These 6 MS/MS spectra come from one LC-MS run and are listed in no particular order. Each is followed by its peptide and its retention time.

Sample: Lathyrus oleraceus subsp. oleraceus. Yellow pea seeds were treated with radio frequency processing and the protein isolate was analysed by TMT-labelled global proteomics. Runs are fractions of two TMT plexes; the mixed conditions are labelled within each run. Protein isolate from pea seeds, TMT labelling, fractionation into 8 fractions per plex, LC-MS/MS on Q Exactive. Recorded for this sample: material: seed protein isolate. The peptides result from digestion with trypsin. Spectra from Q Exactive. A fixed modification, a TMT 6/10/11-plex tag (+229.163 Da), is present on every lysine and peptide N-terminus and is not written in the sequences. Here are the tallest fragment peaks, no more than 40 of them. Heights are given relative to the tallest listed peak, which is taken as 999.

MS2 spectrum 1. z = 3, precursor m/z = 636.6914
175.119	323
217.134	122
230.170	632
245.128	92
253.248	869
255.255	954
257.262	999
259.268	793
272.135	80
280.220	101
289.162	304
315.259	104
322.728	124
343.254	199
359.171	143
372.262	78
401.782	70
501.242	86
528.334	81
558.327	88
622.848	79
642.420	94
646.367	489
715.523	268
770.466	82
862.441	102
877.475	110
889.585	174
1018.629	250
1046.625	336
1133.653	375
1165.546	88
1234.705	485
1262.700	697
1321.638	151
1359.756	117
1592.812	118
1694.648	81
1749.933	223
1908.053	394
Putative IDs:
* KGVSSESEPFNLR: 95%
Marked peaks: y1 175.12; y5 646.37; y7 862.44; y10 1165.55; y12 1321.64; b2 2+ 322.73; b3 2+ 372.26; b6 1046.63; b7 1133.65; b8 1262.70; b9 1359.76; b7-H2O 2+ 558.33; b8-H2O 2+ 622.85; a3 715.52; a6 1018.63; a8 1234.71; precursor 1908.05; internal PFN 359.17; intact tag 230.17
Elution time: 42.0 minutes

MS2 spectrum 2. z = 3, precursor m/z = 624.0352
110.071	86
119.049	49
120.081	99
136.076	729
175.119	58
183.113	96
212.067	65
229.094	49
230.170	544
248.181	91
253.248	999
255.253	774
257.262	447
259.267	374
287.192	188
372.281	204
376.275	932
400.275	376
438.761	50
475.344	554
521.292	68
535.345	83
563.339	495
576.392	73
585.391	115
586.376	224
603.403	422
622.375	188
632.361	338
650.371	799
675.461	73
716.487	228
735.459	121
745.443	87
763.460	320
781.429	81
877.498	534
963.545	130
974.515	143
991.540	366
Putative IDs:
* GIYSLNNYLQVK: 99%
Marked peaks: y1 376.28; y2 475.34; y3 603.40; y4 716.49; b1 287.19; b2 400.28; b3 563.34; b4 650.37; b5 763.46; b6 877.50; b7 991.54; y3-H2O 585.39; y3-NH3 586.38; b4-H2O 632.36; b5-H2O 745.44; b7-NH3 974.52; a2 372.28; a3 535.35; a4 622.38; a5 735.46; a7 963.55; internal NN 229.09; immonium Y 136.08; intact tag 230.17
Elution time: 67.5 minutes

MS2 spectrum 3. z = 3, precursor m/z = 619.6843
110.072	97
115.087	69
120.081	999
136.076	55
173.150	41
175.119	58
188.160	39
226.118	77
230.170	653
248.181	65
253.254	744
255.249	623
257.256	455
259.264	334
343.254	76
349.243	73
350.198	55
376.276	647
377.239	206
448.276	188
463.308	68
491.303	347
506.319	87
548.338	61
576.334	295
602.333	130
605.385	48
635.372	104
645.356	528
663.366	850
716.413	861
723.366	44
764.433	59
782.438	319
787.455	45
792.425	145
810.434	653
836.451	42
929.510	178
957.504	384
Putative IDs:
* FAQSFFLAPQDK: 99%
Marked peaks: y1 376.28; y2 491.30; y4 716.41; y5 787.46; b1 377.24; b2 448.28; b3 576.33; b4 663.37; b5 810.43; b6 957.50; y3-NH3 602.33; y4-NH3 2+ 350.20; b4-H2O 645.36; b5-H2O 792.43; a1 349.24; a3 548.34; a4 635.37; a5 782.44; a6 929.51; internal PQ 226.12; immonium F 120.08; intact tag 230.17
Elution time: 70.9 minutes

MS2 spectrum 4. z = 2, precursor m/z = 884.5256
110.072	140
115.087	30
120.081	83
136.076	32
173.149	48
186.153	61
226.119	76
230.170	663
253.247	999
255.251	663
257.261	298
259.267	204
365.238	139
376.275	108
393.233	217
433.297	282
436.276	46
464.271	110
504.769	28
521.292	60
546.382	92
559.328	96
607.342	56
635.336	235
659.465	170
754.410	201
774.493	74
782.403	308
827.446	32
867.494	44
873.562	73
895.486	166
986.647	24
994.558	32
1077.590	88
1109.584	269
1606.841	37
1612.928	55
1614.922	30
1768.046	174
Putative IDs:
* YAGNFIVDLLGK: 99%
Marked peaks: y1 376.28; y2 433.30; y3 546.38; y4 659.47; y5 774.49; y6 873.56; y7 986.65; b1 393.23; b2 464.27; b3 521.29; b4 635.34; b5 782.40; b6 895.49; b7 994.56; b8 1109.58; a1 365.24; a2 436.28; a4 607.34; a5 754.41; a6 867.49; precursor 1768.05; immonium F 120.08; immonium Y 136.08; intact tag 230.17
Elution time: 85.9 minutes

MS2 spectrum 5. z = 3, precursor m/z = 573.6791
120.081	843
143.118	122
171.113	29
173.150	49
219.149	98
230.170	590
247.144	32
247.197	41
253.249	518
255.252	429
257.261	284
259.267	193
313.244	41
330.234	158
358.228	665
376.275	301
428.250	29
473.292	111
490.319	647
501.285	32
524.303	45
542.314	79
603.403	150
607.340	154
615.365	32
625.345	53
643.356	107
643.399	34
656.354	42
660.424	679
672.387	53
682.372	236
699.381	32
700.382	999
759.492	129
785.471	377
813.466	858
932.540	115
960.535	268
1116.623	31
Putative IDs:
* QPSTGLFVGLNK: 99%
Marked peaks: y1 376.28; y2 490.32; y3 603.40; y4 660.42; y5 759.49; b1 358.23; b3 542.31; b4 643.36; b5 700.38; b6 813.47; b7 960.54; b9 1116.62; y2-NH3 473.29; y4-NH3 643.40; b3-H2O 524.30; b4-H2O 625.35; b5-H2O 682.37; a1 330.23; a4 615.37; a5 672.39; a6 785.47; a7 932.54; internal GL-CO 143.12; internal GL 171.11; internal FV-CO 219.15; internal FV 247.14; immonium F 120.08; intact tag 230.17
Elution time: 60.6 minutes

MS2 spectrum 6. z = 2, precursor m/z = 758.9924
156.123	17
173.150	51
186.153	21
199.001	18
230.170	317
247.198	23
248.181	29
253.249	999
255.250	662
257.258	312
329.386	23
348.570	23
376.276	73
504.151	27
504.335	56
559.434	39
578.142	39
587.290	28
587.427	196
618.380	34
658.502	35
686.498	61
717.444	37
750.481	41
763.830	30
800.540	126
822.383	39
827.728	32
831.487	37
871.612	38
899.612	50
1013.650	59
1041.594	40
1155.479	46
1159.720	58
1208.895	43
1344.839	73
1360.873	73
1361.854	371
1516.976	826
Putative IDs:
* KVNVNQK: 99%
Marked peaks: y1 376.28; y2 504.34; y3 618.38; y4 717.44; y5 831.49; b1 587.43; b2 686.50; b3 800.54; b4 899.61; b5 1013.65; a1 559.43; a2 658.50; a4 871.61; precursor-NH3 2+ 750.48; precursor 1516.98; intact tag 230.17
Elution time: 29.2 minutes